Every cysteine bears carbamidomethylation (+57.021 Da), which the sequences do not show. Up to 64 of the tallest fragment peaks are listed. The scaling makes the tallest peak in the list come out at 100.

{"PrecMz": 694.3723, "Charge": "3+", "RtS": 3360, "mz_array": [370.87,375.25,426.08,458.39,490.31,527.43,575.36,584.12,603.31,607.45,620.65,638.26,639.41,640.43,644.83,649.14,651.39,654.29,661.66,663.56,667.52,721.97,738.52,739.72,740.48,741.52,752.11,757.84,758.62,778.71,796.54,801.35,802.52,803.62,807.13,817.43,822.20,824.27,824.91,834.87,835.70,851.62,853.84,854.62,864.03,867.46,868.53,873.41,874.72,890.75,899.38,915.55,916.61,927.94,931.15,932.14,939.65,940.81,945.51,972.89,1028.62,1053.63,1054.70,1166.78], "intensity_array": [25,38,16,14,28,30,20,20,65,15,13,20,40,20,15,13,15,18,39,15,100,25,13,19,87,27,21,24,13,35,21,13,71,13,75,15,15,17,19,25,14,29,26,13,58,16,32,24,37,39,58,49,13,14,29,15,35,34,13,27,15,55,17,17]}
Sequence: HM(+15.99)QIIYLINAQHIDSLR, 99%
Elemental formula: C92H149N27O26S
Theoretical neutral mass: 2080.0888 Da
Error: +3.0 ppm
Backbone bonds with an ion: 13 of 16
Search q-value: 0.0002
Order taken from the database: Q3-I4, S15-R17
Peak identities: y6^2 370.87, y3 375.25, b7^2 458.39, y4 490.31, y9^2 527.43, y10^2 584.12, y5 603.31, b10^2 607.45, b5 639.41, y12^2 721.97, y6 740.48, y6+i 741.52, y13^2 778.71, b13^2 796.54, b6 802.52, b6+i 803.62, y7 868.53, y15^2 899.38, b7 915.55, b7+i 916.61, y8 939.65, y16^2 972.89, b8 1028.62, y9 1053.63, y9+i 1054.70, y10 1166.78

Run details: The enzyme used for digestion was trypsin. Fragment masses are of low resolution, good to about 0.5 m/z.